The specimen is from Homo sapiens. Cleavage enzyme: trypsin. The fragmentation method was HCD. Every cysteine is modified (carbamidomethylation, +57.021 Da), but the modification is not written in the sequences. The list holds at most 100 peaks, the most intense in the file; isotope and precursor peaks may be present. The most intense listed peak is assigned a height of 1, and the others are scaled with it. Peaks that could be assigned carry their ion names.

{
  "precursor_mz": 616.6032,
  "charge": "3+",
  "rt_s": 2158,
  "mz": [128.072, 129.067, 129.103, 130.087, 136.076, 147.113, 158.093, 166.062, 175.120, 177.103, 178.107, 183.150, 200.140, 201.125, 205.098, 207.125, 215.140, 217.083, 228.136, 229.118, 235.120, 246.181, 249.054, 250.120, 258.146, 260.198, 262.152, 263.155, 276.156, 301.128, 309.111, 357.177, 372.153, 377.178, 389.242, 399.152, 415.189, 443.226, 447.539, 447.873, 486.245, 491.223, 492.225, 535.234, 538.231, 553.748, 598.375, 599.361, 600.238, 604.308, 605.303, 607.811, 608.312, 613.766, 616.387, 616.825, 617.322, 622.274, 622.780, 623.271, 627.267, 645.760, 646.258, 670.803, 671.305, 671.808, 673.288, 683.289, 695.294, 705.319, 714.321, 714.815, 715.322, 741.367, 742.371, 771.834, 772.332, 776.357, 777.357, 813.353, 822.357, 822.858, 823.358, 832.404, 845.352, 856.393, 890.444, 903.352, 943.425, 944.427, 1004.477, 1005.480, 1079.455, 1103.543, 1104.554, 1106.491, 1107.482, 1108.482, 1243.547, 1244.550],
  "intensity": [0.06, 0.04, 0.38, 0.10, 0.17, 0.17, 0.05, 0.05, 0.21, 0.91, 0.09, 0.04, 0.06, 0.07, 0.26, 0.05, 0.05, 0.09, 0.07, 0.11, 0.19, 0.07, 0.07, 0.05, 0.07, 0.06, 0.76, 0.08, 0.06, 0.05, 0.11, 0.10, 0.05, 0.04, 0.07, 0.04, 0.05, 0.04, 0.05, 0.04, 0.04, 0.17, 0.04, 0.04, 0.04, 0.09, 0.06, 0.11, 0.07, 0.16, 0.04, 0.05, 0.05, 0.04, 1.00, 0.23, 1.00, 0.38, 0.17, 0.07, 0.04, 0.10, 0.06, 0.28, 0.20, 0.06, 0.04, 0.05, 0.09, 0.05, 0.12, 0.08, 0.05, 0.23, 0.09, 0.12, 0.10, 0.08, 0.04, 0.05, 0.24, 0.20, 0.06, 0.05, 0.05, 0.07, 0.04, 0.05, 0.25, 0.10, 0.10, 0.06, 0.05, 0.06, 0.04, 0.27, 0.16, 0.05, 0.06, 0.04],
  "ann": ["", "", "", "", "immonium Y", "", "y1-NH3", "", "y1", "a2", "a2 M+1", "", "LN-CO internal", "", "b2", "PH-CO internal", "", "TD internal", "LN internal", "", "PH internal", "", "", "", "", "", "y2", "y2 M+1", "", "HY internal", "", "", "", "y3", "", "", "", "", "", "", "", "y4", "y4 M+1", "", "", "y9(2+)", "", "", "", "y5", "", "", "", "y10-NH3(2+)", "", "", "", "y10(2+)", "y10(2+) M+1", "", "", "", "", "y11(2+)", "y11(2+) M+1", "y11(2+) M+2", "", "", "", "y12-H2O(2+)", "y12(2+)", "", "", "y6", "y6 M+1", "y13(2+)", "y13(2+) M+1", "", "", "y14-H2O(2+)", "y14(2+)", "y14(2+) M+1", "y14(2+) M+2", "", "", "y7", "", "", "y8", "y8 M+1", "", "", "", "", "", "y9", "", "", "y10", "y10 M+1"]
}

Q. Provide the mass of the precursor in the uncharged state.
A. 1846.788 Da. Working: subtract the proton mass 1.00728 from the m/z, then multiply by 3.

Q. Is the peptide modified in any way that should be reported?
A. None.

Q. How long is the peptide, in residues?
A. 16 amino acid residues.

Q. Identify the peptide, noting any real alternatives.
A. {"GFTDSPHYSDHLNDSR": "99%"}

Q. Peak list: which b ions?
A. b2.

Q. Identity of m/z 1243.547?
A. The ion y10 accounts for m/z 1243.547: the last 10 residues (HYSDHLNDSR), charge 1+.